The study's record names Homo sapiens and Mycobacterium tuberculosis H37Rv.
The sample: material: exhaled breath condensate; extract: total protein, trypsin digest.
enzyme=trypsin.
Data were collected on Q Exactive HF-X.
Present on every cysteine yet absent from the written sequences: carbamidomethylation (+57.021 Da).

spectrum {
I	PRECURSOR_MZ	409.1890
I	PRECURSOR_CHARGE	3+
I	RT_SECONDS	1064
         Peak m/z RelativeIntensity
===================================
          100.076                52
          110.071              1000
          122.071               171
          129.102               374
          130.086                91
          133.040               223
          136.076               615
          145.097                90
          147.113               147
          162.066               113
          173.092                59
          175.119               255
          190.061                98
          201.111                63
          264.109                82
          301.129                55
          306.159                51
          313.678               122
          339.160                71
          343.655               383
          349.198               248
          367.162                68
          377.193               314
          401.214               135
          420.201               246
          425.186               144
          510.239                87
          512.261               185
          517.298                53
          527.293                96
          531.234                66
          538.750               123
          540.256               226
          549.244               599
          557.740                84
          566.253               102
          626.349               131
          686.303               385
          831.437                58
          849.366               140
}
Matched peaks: 110.071 = imm H, 549.244 = y4, 686.303 = y5, 343.655 = y5++, 175.119 = y1, 420.201 = y3, 540.256 = b5, 512.261 = a5, 339.160 = b6++, 531.234 = y4-H2O, 306.159 = y2
Peptide matches:
* (fo)-HGGLFHENMR - fair